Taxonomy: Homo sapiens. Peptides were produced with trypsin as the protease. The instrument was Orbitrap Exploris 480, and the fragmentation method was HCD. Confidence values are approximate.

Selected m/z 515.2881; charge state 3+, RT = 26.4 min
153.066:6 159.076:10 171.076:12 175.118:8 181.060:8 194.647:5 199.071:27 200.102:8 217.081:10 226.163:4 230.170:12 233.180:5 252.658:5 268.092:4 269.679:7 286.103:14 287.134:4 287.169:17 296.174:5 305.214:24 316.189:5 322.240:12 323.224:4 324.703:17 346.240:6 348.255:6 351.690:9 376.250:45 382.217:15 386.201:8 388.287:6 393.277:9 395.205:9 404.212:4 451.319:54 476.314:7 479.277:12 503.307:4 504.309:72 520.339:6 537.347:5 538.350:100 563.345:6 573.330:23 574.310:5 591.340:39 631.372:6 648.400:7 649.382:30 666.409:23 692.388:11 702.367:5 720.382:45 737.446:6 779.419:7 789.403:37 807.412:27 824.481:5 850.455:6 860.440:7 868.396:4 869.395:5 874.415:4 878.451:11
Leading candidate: (tmtpro)-AQSESAQSK(tmtpro)
How sure: 99%
Other possibilities: none
Mass error: -4.8 ppm; Explained intensity: 75%; Bonds covered: 8 of 8; Neutral mass: 1542.842 Da
Marked peaks:
int SA: 159.08
int SE-H2O: 199.07
int AQ: 200.10
int SE: 217.08
y1++: 226.16
y2++: 269.68
int SAQ: 287.13
whole tag: 305.21
y3-H2O++: 324.70
a1: 348.26
b1: 376.25
y1: 451.32
a2: 476.31
b2: 504.31
y2-H2O: 520.34
y2: 538.35
a3: 563.35
b3-H2O: 573.33
b3-NH3: 574.31
b3: 591.34
y3-H2O: 648.40
y3-NH3: 649.38
y3: 666.41
a4: 692.39
b4-H2O: 702.37
b4: 720.38
y4: 737.45
a5: 779.42
b5-H2O: 789.40
b5: 807.41
y5: 824.48
a6: 850.46
b6-H2O: 860.44
b6: 878.45